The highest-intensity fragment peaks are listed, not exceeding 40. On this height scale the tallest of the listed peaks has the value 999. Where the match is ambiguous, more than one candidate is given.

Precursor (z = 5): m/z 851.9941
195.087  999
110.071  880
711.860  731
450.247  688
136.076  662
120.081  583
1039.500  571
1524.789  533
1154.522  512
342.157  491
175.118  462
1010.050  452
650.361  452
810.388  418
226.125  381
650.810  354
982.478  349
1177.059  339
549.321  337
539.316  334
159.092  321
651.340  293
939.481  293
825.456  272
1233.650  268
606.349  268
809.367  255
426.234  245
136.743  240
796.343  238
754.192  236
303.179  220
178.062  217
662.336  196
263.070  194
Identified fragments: y1 +R at 175.118 | y2 +Q at 303.179 | y3 +F at 450.247 | y4 +V at 549.321 | y5 +T at 650.361 | y8 +GGW[Dioxidation] at 982.478 | y9 +G at 1039.500 | y10 +D at 1154.522 | b2 +GH at 195.087 | b3 +F at 342.157 | int. DM[Oxidation] at 263.070 | immonium H at 110.071 | immonium F at 120.081 | immonium Y at 136.076 | immonium W at 159.092
Proposed peptides:
1) GHFLSGWHTIYLPDC[Carbamidomethyl]RPLTVLC[Carbamidomethyl]DM[Oxidation]DTDGGGW[Dioxidation]TVFQR (prob. 0.25)
2) GHFLSGW[Oxidation]HTIYLPDC[Carbamidomethyl]RPLTVLC[Carbamidomethyl]DMDTDGGGW[Dioxidation]TVFQR (prob. 0.05)
Localization is not certain.
Precursor neutral mass: 4254.934 Da

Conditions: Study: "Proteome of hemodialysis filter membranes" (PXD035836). Organism of origin: Homo sapiens. The sample: material: hemodialysis membrane eluate; clinical group: end stage renal disease; treatment: hemodialysis; extract: chaotropic buffer elution; time: day 9; method: Orbitrap Exploris 480 with FAIMS. enzyme=trypsin. Fragmented by HCD.